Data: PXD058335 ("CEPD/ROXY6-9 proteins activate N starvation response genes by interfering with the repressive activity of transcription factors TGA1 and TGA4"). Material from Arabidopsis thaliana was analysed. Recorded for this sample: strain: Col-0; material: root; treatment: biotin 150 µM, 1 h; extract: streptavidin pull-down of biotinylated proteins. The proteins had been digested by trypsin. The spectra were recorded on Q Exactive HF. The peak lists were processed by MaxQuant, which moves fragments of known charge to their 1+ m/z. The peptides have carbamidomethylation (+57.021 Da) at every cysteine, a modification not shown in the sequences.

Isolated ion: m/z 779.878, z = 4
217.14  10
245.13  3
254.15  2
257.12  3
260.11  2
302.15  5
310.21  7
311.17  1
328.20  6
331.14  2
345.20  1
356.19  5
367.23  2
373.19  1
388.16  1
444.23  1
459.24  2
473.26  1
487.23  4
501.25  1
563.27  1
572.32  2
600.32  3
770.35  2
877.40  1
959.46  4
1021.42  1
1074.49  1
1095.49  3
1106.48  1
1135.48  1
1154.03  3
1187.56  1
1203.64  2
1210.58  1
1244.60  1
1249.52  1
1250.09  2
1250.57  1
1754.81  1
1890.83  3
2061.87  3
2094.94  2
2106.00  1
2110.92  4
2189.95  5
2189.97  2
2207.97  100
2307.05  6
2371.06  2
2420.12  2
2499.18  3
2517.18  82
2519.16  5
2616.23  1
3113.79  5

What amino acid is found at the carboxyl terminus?
Lysine (K)

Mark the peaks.
a2	217.14
b2	245.13
internal GVP	254.15
internal GAAG	257.12
internal MGA	260.11
b3	302.15
internal VPL	310.21
internal MGAA	331.14
a4	345.20
internal GVPL	367.23
b4	373.19
b5	444.23
a6	473.26
b6	501.25
y5	563.27
a7	572.32
b7	600.32
y15++	877.40
y8	959.46
y9	1074.49
y19-H2O++	1095.49
y20++	1154.03
y10	1187.56
y21++	1210.58
y22-H2O++	1250.09
y22-NH3++	1250.57
y16	1890.83
y18	2110.92
y19-H2O	2189.97
y19	2207.97
y20	2307.05
y21	2420.12
y22-H2O	2499.18
y22	2517.18
y23	2616.23

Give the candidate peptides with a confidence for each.
IMGAAGVPLVPGYHGHEQDIDHMKSEAEK
Confidence in the match: 99%
Alternative assignments: none in contention